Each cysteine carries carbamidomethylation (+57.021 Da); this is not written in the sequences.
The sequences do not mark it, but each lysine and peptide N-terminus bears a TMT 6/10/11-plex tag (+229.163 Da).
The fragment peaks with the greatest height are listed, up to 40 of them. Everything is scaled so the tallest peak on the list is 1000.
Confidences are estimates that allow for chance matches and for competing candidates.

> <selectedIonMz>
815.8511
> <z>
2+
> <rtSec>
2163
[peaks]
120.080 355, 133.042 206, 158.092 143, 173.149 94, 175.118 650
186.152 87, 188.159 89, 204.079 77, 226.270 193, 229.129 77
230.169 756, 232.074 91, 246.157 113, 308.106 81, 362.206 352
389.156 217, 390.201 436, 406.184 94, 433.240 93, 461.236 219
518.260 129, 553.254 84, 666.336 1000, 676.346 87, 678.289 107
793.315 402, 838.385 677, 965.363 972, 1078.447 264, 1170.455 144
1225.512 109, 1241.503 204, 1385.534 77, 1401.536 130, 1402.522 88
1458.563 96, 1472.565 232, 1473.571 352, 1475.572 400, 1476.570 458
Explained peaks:
- F immonium, 120.080
- C(cam) immonium, 133.042
- y1-NH3, 158.092
- y1, 175.118
- int. CA-CO, 204.079
- y2-NH3, 229.129
- intact tag, 230.169
- int. CA, 232.074
- y2, 246.157
- int. FC, 308.106
- a1, 362.206
- y3-NH3, 389.156
- b1, 390.201
- y3, 406.184
- a2, 433.240
- b2, 461.236
- b3, 518.260
- y4, 553.254
- y5, 666.336
- b4, 678.289
- b5, 793.315
- y7, 838.385
- b7, 965.363
- b8, 1078.447
- y10, 1170.455
- b9, 1225.512
- y11, 1241.503
- b10, 1385.534
Leading candidate: CAGCDGDLFCAR
Match probability: 99%
Modified residues: only the fixed ones; Calculated monoisotopic mass: 1629.6901 Da; Share of listed intensity explained: 78%; Protein match: Abscission/NoCut checkpoint regulator (ZFYVE19, Q96K21); Taxon: Homo sapiens

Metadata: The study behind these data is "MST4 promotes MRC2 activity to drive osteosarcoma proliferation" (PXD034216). Sample species: Homo sapiens. The sample: strain: SaOS-2; material: osteosarcoma cells; tmt mix: MST4 overexpression and empty vector control, three replicates each. Enzyme used for proteolysis: trypsin. How were the spectra acquired? On Orbitrap Fusion, using HCD.